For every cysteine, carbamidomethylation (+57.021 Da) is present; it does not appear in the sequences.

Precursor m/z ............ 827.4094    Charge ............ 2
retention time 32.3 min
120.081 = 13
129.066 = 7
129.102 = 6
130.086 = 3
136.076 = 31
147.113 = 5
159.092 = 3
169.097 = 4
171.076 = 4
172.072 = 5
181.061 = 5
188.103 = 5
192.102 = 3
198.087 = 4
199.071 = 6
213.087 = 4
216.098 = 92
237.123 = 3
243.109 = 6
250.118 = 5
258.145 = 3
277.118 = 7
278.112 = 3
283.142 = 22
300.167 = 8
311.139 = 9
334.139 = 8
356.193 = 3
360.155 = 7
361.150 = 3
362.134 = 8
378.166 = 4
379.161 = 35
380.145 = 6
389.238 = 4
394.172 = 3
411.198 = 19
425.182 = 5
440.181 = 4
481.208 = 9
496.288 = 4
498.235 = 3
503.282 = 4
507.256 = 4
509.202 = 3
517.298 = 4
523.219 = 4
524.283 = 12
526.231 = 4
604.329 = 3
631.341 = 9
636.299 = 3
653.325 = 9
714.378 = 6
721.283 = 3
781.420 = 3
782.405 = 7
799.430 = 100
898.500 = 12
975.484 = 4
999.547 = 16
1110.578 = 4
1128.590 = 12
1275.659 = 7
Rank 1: TNYFETVPANQLEK, firm
PTMs: none; Formula: C74H112N18O25; Share of listed intensity explained: 83%; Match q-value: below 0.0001; Protein: Exported pepdidase, putative zinc protease (VSAL_I0642, B6EGB2); Position in protein: 132-145; Residues the ladder does not order: T1-N2, P8-A9, L12-E13
Ions assigned: 120.081 imm(F); 129.102 y1-H2O; 130.086 y1-NH3; 136.076 imm(Y); 147.113 y1; 169.097 int. PA; 188.103 a2; 198.087 b2-H2O; 199.071 b2-NH3; 216.098 b2; 243.109 int. NQ; 250.118 int. NY-CO; 258.145 y2-H2O; 277.118 int. FE; 278.112 int. NY; 283.142 int. PAN; 311.139 int. YF; 356.193 int. NQL; 360.155 int. FET-H2O; 361.150 b3-H2O; 362.134 b3-NH3; 378.166 int. FET; 379.161 b3; 389.238 y3; 411.198 int. PANQ; 425.182 int. NYF; 440.181 int. YFE; 498.235 a4; 509.202 b4-NH3; 517.298 y4; 524.283 int. PANQL; 526.231 b4; 631.341 y5; 653.325 int. PANQLE; 781.420 y7-H2O; 782.405 y7-NH3; 799.430 y7; 898.500 y8; 999.547 y9; 1110.578 y10-H2O; 1128.590 y10; 1275.659 y11

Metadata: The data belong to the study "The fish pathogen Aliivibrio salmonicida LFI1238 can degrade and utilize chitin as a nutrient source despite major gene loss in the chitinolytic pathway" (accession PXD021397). Sample species: Aliivibrio salmonicida LFI1238. Cultures in minimal medium with 1% beta-chitin harvested at mid-exponential phase; supernatant, pellet and chitin-bound fractions; BugBuster lysis, TCA precipitation, short SDS-gel cleanup, in-gel trypsin digestion, C18 ZipTip; label-free LC-MS/MS on Q Exactive. Sample details: strain: LFI1238; medium: minimal medium with 1% beta-chitin as sole carbon source; time: mid-exponential phase. Protease for the digest: trypsin. The fragmentation method was HCD, and the measurements were made on Q Exactive.